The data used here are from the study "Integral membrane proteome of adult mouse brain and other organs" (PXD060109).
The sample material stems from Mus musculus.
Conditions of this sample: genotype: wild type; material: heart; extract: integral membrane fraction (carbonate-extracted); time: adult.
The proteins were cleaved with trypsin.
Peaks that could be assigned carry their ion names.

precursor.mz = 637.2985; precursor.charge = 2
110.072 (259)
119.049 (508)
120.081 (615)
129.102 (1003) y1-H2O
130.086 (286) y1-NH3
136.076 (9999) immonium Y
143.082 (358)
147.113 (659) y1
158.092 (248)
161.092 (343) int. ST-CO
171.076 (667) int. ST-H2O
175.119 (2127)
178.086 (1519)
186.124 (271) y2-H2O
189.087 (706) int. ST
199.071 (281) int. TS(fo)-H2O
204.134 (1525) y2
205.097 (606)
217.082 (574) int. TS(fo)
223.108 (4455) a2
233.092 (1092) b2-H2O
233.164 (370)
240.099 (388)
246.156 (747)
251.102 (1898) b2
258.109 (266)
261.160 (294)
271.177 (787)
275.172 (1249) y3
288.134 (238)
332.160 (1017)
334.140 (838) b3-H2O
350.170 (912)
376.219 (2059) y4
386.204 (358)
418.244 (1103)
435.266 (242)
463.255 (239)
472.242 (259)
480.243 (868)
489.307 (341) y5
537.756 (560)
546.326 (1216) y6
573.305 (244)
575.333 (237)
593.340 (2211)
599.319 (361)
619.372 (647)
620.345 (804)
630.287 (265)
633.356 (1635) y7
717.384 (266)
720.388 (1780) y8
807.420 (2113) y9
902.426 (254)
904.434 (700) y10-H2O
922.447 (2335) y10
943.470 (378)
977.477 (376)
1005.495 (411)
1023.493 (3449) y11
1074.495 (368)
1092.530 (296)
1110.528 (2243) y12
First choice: YSTS(fo)SSSGLTAGK (strong)
Mods: formylation on S4
Molecular formula: C52H84N14O23
Matched intensity: 67%
Bond coverage: 12 of 12
Species: Mus musculus
Observed mass: 1272.582 Da